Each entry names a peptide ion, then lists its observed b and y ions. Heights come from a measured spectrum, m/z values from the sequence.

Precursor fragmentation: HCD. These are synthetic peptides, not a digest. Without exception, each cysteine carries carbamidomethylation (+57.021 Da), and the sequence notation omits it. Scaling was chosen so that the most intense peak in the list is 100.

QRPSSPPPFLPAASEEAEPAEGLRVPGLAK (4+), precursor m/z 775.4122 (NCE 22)
[147.113, 0.33] y1
[285.167, 2.26] b2
[327.172, 5.21] b6++
[375.698, 8.29] b7++
[424.225, 5.44] b8++
[469.252, 0.49] b4
[485.308, 0.61] y5
[497.759, 19.07] b9++
[554.301, 63.96] b10++
[556.284, 6.60] b5
[602.827, 6.03] b11++
[604.362, 4.18] y12++
[608.655, 1.46] y18+++
[638.346, 8.31] b12++
[664.685, 100.00] y20+++
[668.883, 4.03] y13++
[673.864, 11.75] b13++
[702.379, 11.91] y21+++
[704.401, 8.30] y14++
[717.380, 3.97] b14++
[750.389, 0.83] b7
[768.923, 10.94] y15++
[781.902, 3.89] b15++
[816.104, 1.15] y24+++
[833.444, 8.31] y16++
[846.423, 3.56] b16++
[848.455, 3.58] y25+++
[876.960, 19.63] y17++
[877.466, 19.24] y26+++
[881.942, 1.13] b17++
[912.479, 11.40] y18++
[923.472, 1.09] b27+++
[946.463, 1.39] b18++
[947.997, 5.33] y19++
[994.510, 11.32] b9
[996.523, 71.78] y20++
[1053.066, 2.39] y21++
[1107.595, 29.66] b10
[1126.600, 0.92] y22++
[1175.126, 3.80] y23++
[1223.652, 0.88] y24++

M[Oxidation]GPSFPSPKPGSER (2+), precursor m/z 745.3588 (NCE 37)
[175.119, 17.77] y1
[205.064, 6.52] b2
[304.162, 5.98] y2
[477.754, 8.72] y9++
[545.268, 19.86] y5
[594.804, 4.85] y11++
[643.330, 4.86] y12++
[671.841, 5.48] y13++
[770.416, 19.08] y7
[857.448, 9.45] y8
[954.500, 100.00] y9
[1101.569, 7.98] y10

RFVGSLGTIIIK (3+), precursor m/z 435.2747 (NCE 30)
[147.113, 24.45] y1
[187.144, 5.18] y3++
[260.197, 24.82] y2
[304.177, 12.66] b2
[373.281, 19.09] y3
[403.245, 11.04] b3
[460.267, 35.62] b4
[486.365, 14.26] y4
[547.299, 100.00] b5
[587.413, 12.38] y5
[644.434, 64.84] y6
[660.383, 9.55] b6
[717.404, 7.81] b7
[757.518, 5.31] y7
[818.452, 5.74] b8
[931.536, 1.60] b9

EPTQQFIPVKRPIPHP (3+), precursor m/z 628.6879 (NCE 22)
[116.071, 75.98] y1
[520.822, 100.00] y9++
[560.319, 7.43] y5
[577.364, 29.47] y10++
[650.898, 90.23] y11++
[714.927, 50.98] y12++
[778.957, 10.36] y13++
[829.480, 20.01] y14++
[844.420, 10.91] b7
[884.996, 50.98] b15++

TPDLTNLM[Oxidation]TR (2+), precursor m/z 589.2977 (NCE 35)
[175.119, 76.86] y1
[199.108, 67.43] b2
[276.167, 16.87] y2
[314.135, 100.00] b3
[423.202, 30.57] y3
[427.219, 31.40] b4
[536.286, 31.05] y4
[538.774, 47.19] y9++
[642.309, 12.03] b6
[650.329, 44.90] y5
[751.377, 69.87] y6
[755.393, 10.82] b7
[864.461, 27.73] y7
[979.488, 36.04] y8

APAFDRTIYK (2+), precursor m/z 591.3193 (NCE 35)
[147.113, 84.57] y1
[169.097, 100.00] b2
[240.134, 34.40] b3
[310.176, 26.66] y2
[436.735, 5.89] b8++
[507.274, 7.00] y8++
[555.801, 93.46] y9++
[759.378, 18.13] b7
[872.462, 25.29] b8
[942.504, 28.00] y7
[1013.541, 41.99] y8
[1035.526, 14.84] b9

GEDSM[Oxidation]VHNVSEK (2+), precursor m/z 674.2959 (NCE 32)
[147.113, 70.90] y1
[187.071, 33.69] b2
[276.155, 15.42] y2
[302.098, 16.53] b3
[363.187, 60.55] y3
[462.256, 23.38] y4
[523.750, 63.57] y9++
[576.299, 43.24] y5
[581.264, 38.35] y10++
[713.358, 100.00] y6
[812.426, 47.07] y7
[985.404, 27.56] b9